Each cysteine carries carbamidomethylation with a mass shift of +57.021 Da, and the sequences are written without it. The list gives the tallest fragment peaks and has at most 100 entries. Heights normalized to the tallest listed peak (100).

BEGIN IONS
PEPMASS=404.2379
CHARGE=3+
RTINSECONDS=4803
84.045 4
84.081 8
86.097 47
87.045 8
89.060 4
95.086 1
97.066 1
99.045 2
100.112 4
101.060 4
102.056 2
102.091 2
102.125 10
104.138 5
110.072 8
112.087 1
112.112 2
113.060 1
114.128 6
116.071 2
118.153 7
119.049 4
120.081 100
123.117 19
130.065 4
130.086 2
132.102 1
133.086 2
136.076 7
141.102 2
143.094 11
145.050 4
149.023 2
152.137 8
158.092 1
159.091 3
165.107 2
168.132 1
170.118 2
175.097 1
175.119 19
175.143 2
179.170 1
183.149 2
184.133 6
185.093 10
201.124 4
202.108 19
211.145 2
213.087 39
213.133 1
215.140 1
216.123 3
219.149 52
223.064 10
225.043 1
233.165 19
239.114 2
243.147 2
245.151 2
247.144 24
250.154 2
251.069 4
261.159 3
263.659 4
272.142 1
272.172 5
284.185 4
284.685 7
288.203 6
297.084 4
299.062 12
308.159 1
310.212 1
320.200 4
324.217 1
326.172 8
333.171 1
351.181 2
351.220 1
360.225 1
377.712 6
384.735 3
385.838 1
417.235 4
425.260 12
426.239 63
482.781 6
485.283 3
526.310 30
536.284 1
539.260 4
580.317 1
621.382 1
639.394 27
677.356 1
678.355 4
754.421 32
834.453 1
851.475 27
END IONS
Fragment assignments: y1+ (175.119) | y2+ (288.203) | y3+ (425.260) | y3++ (213.133) | y4+ (526.310) | y4++ (263.659) | y5+ (639.394) | y5++ (320.200) | y6+ (754.421) | y6++ (377.712) | y7+ (851.475) | y7++ (426.239) | y8++ (482.781) | b2+ (247.144) | b3+ (360.225) | y1-NH3+ (158.092) | y5-H2O+ (621.382) | y7-NH3+ (834.453) | y7-H2O++ (417.235) | a2+ (219.149) | int LP-CO (183.149) | int PD-CO (185.093) | int LP (211.145) | int PD (213.087) | int IT (215.140) | int FL-CO (233.165) | int TH (239.114) | int FL (261.159) | int LPD (326.172) | Imm-L/I (86.097) | Imm-H (110.072) | Imm-R-NH3 (112.087) | Imm-F (120.081)
Possible peptides:
#1 VFLPDITHLR: confident, 99%
Modifications: none | Molecular formula: C57H91N15O14 | Theoretical neutral mass: 1209.6870 Da | Precursor mass error: +4.0 ppm | Matched intensity: 68% | Backbone bonds with an ion: 8 of 9 | From protein: Krueppel-like factor 5 (KLF5, Q13887) | Position in protein: 138-147 | Protein's organism: Homo sapiens

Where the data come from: The sample analysed here came from Homo sapiens. The fragments were produced by HCD.